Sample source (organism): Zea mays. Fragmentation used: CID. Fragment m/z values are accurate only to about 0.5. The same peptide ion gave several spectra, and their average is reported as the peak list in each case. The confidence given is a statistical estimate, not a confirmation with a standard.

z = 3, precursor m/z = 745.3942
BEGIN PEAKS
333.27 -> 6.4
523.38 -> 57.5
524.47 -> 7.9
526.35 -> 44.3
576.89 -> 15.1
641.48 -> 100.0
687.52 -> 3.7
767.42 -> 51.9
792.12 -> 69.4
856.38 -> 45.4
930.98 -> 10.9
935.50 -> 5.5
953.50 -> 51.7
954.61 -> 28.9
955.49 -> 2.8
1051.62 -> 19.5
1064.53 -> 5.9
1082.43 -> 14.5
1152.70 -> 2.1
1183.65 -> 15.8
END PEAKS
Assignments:
523.38: y2
767.42: y4
953.50: y5
1082.43: y6
1183.65: y7
333.27: b5 2+
1051.62: b8
526.35: b8 2+
1152.70: b9
576.89: b9 2+
641.48: b10 2+
792.12: b12 2+
856.38: b13 2+
935.50: y5-H2O
1064.53: y6-H2O
524.47: y2 iso1
954.61: y5 iso1
Proposed peptide: [TMT6plex]-GAHGLC[Carbamidomethyl]ILTEWDEFK[TMT6plex] (0.99)
Modified residues: a TMT 6/10/11-plex tag on the N-terminus, carbamidomethylation on C6 and a TMT 6/10/11-plex tag on K15 | Formula: C96[13C]8H158N22[15N]2O28S | Theoretical neutral mass: 2233.1607 Da | Intensity explained: 97% | Backbone bonds with an ion: 7 of 14